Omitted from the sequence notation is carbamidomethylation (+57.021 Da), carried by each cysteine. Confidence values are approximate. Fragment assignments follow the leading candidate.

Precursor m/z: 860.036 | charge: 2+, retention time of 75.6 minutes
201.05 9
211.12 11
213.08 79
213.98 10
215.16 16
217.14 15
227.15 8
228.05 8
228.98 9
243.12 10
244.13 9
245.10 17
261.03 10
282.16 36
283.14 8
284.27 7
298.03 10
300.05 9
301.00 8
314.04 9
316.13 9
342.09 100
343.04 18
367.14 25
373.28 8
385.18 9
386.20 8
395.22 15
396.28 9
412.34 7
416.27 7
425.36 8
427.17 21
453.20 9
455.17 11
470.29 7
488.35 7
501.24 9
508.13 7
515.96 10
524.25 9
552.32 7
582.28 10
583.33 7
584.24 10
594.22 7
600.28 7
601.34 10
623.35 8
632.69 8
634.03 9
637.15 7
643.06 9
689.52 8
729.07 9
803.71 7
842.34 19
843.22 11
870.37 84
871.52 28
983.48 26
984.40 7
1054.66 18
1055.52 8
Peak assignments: 342.09 = b3, 870.37 = y8, 213.08 = b2, 871.52 = y8 13C, 983.48 = y9, 427.17 = a4, 1054.66 = y10, 455.17 = b4, 584.24 = y11²⁺, 524.25 = a5, 314.04 = a3, 1055.52 = y10 13C, 689.52 = y13²⁺, 552.32 = b5, 416.27 = y4, 984.40 = y9 13C
Assignment: LVEIPLAIPIIMAGIR, very strong, 99%
Calculated mass: 1718.0528 Da
Share of listed intensity explained: 46%
Bonds covered: 8 of 15
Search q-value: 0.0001
Protein's organism: Bacillus subtilis
Measured neutral mass: 1718.057 Da

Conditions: In terms of species, the sample is from Bacillus subtilis subsp. subtilis NCIB 3610 = ATCC 6051 = DSM 10. Conditions of this sample: strain: NCIB 3610; material: pellicle biofilm cells; time: 32 h. Enzyme used for proteolysis: trypsin. The experiment used HCD for fragmentation. Fragment tolerance: 0.5 m/z.